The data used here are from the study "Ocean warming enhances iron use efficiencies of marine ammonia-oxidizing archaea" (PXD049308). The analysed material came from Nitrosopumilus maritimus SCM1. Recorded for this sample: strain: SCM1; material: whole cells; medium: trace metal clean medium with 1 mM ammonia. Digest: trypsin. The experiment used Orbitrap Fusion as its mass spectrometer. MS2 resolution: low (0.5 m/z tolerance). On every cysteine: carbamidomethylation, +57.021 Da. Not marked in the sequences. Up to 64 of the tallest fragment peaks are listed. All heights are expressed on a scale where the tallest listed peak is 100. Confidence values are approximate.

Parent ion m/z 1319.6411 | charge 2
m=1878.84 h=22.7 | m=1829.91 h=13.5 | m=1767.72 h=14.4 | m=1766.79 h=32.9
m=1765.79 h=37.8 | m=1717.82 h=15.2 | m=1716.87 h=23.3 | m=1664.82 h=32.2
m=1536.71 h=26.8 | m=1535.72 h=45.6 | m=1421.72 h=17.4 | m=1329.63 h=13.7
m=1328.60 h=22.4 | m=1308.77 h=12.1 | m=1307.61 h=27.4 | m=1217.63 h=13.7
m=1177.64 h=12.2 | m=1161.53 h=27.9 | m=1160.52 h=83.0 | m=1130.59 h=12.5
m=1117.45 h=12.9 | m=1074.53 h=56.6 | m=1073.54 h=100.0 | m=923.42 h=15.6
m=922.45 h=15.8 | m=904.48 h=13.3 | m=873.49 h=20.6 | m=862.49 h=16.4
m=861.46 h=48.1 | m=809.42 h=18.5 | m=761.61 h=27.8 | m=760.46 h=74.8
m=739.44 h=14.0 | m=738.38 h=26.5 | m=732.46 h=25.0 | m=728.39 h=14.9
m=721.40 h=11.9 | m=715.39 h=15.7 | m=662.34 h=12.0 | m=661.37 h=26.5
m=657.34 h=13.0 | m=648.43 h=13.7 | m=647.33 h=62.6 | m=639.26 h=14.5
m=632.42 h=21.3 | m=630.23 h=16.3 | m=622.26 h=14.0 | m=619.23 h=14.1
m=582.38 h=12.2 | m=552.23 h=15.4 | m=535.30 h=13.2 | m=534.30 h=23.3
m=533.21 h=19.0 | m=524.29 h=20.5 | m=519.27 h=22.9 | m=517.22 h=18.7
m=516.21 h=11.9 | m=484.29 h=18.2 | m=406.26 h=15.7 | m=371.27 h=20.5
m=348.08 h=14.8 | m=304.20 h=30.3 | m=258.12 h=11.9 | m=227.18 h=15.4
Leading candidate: ILQEYLITENNFSPDSLQNDER (almost certain)
Chemical formula: C114H176N30O42
Theoretical neutral mass: 2637.2558 Da
Precursor mass error: +4.5 ppm
Backbone bonds with an ion: 15 of 21
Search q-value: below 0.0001
From protein: Sulfatase (Nmar_0154, A9A1T1)
Residues: 420-441
Organism: Nitrosopumilus maritimus
Neutral mass: 2637.268 Da
Order not shown by the fragments: Q3-E4, P14-D15, S16-L17, N19-D20, E21-R22
Marked peaks: 227.18: b2, 304.20: y2, 484.29: b4, 516.21: y4-NH3, 533.21: y4, 630.23: b5-NH3, 647.33: b5, 648.43: b5 iso1, 661.37: y5, 662.34: y5 iso1, 732.46: a6, 760.46: b6, 761.61: b6 iso1, 861.46: y7, 862.49: y7 iso1, 873.49: b7, 1073.54: y9, 1074.53: y9 iso1, 1160.52: y10, 1161.53: y10 iso1, 1217.63: b10, 1307.61: y11, 1308.77: y11 iso1, 1421.72: y12, 1535.72: y13, 1536.71: y13 iso1, 1664.82: y14, 1765.79: y15, 1766.79: y15 iso1, 1878.84: y16